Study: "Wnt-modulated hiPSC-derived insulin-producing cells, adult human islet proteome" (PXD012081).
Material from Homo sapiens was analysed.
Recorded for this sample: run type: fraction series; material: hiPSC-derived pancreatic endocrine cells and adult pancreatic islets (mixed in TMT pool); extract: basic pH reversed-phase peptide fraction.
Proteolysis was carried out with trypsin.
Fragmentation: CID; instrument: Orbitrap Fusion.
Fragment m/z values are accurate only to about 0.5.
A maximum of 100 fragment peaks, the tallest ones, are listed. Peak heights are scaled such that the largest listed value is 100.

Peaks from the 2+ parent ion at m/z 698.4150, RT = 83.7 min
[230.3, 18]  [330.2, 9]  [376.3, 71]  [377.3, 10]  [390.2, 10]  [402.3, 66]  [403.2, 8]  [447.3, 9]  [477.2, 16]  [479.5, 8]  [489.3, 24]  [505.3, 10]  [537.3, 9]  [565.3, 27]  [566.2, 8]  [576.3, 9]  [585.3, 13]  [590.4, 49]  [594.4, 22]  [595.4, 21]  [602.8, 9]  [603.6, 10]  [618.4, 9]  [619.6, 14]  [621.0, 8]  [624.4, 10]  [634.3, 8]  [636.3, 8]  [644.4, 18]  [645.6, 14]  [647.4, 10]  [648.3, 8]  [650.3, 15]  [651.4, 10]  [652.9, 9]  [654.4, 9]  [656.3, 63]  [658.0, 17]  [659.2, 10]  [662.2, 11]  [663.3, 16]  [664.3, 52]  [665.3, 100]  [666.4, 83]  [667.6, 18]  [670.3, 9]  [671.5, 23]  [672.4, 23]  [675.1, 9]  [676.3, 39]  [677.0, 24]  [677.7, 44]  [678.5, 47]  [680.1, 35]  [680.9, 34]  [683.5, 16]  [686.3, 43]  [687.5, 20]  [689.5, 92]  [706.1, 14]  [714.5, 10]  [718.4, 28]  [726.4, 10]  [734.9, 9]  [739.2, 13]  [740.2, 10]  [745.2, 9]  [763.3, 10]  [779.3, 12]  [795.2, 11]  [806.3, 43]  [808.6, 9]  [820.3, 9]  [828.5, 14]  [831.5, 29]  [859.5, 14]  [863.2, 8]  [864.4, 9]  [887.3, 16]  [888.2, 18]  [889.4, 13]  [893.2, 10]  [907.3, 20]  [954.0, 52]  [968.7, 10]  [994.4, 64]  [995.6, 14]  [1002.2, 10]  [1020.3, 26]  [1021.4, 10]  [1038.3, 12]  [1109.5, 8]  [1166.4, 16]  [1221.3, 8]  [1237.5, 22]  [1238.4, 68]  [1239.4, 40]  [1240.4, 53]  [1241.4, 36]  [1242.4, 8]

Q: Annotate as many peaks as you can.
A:
y1 376.3
y2 489.3
y3 590.4
y4 718.4
y5 831.5
y6 994.4
y7 1109.5
b2 402.3
b3 565.3
b4 678.5
b5 806.3
a3 537.3
precursor-H2O++ 689.5
y1 isotope 377.3
b2 isotope 403.2
b3 isotope 566.2

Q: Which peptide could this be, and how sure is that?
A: (tmt)-GDYLQTLK(tmt) (0.99)

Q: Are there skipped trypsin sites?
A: Missed sites: 0.

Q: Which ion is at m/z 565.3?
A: The ion b3 gives the peak at m/z 565.3; it corresponds to the first 3 residues (GDY), charge 1+.